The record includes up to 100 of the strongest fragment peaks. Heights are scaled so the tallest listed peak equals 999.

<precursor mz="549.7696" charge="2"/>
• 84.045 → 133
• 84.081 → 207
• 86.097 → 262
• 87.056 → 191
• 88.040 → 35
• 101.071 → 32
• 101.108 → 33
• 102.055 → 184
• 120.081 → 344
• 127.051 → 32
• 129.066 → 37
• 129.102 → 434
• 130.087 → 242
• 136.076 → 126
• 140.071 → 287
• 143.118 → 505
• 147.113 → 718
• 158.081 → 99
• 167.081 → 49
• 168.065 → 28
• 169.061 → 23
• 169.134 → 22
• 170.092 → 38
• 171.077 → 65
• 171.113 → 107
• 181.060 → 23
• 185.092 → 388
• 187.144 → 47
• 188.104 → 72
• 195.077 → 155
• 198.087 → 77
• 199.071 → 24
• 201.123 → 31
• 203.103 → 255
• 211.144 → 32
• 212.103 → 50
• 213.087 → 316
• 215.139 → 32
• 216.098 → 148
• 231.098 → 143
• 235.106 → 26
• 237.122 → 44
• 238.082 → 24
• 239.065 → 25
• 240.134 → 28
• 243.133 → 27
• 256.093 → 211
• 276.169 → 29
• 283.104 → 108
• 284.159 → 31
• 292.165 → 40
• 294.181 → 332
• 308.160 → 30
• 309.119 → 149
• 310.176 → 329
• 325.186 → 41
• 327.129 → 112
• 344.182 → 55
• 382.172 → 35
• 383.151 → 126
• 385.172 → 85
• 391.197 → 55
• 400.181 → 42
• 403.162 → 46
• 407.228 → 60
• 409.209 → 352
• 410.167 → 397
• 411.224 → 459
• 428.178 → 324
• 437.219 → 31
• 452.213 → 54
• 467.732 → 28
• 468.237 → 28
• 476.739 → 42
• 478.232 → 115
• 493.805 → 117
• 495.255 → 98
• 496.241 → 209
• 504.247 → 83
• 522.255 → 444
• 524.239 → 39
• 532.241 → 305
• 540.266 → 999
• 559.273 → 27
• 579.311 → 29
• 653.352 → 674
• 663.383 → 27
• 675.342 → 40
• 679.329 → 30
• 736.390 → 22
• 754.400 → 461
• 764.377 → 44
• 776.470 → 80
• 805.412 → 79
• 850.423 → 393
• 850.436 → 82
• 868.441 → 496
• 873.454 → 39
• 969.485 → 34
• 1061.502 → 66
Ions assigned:
* 147.113 = y1 +K
* 310.176 = y2 +Y
* 411.224 = y3 +T
* 540.266 = y4 +E
* 653.352 = y5 +I
* 754.400 = y6 +T
* 868.441 = y7 +N
* 969.485 = y8 +T
* 231.098 = b2 +ET
* 559.273 = b5 +NTI
* 129.102 = y1-H2O
* 130.087 = y1-NH3
* 292.165 = y2-H2O
* 522.255 = y4-H2O
* 736.390 = y6-H2O
* 850.436 = y7-H2O
* 476.739 = y8-NH3²⁺
* 213.087 = b2-H2O
* 327.129 = b3-H2O
* 428.178 = b4-H2O
* 102.055 = a1
* 203.103 = a2
* 187.144 = int(TI-CO)
* 188.104 = int(TN-CO)
* 198.087 = int(TN-H2O)
* 215.139 = int(TI)
* 216.098 = int(TN)
* 243.133 = int(IE)
* 344.182 = int(TIE)
* 84.045 = immonium E-H2O
* 84.081 = immonium K-NH3
* 86.097 = immonium L/I
* 87.056 = immonium N
* 101.108 = immonium K
* 136.076 = immonium Y
Best match: ETNTIETYK - 99%
Calculated monoisotopic mass: 1097.5241 Da; Precursor error: +0.5 ppm; Intensity explained: 55%; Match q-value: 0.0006; From protein: Uncharacterized protein (BKM63_19670, A0A1J7C3A5); Residues: 235-243; Residues whose order the peaks leave open: none

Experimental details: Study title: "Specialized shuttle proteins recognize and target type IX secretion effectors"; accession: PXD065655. Derived from Flavobacterium johnsoniae. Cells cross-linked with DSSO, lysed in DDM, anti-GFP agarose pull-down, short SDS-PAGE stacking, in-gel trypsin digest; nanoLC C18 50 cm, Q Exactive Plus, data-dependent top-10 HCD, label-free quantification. Sample conditions: strain: CJ1827 (streptomycin-resistant derivative of ATCC 17061); material: cell lysate; medium: Casitone Yeast Extract (CYE); extract: anti-GFP co-immunoprecipitation after DSSO cross-linking. Proteolysis: trypsin. Instrument of acquisition: Q Exactive Plus. These are deconvoluted peaks, so an ion of higher charge, the precursor included, can appear at its 1+ m/z.